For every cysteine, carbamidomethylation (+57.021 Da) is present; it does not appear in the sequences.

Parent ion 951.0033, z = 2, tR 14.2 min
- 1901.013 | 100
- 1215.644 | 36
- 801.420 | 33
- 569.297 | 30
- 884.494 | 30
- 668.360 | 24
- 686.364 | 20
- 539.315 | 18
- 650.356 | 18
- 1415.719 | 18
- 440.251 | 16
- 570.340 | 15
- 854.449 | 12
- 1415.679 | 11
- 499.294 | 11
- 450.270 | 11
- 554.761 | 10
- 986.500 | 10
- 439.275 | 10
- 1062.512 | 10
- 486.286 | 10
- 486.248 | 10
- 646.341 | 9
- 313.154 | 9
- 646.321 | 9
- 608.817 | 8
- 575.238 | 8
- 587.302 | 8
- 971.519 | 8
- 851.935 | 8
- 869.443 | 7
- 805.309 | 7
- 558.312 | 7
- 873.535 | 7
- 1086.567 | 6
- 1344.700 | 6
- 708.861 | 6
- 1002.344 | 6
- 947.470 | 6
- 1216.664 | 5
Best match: VTVSVAEPFSSNIANIPR
Match probability: 90%
Other contenders: none
Intensity explained: 58%
Backbone bonds with an ion: 8 of 17
Neutral mass: 1899.992 Da
Stretches of unproven order: V1-V3, S4-V5, P8-F9, S11-I13, N15-R18
Labelled peaks: b5 = 486.286; y4 = 499.294; b6-H2O = 539.315; y5 = 570.340; int. PFSSNI = 646.321; b7-H2O = 668.360; b7 = 686.364; y15²⁺ = 801.420; y8 = 884.494; y9 = 971.519; b11-H2O = 1086.567; y11 = 1215.644; y12 = 1344.700; y13 = 1415.719; precursor = 1901.013

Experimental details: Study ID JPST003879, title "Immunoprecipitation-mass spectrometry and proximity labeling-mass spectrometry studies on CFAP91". Taxon: Mus musculus. The study asks which proteins interact with or lie close to the radial spoke 3 protein CFAP91 in mouse testis and sperm. Testis lysates from wild-type mice and from Cfap91 knockout mice rescued with a CFAP91-BioID2-3xFLAG transgene were immunoprecipitated with anti-FLAG. Sperm from the same genotypes were biotin-labelled and streptavidin pull-downs were analysed by LC-MS/MS. Sample conditions: method: nanoLC-MS/MS, timsTOF Pro. Enzyme: trypsin.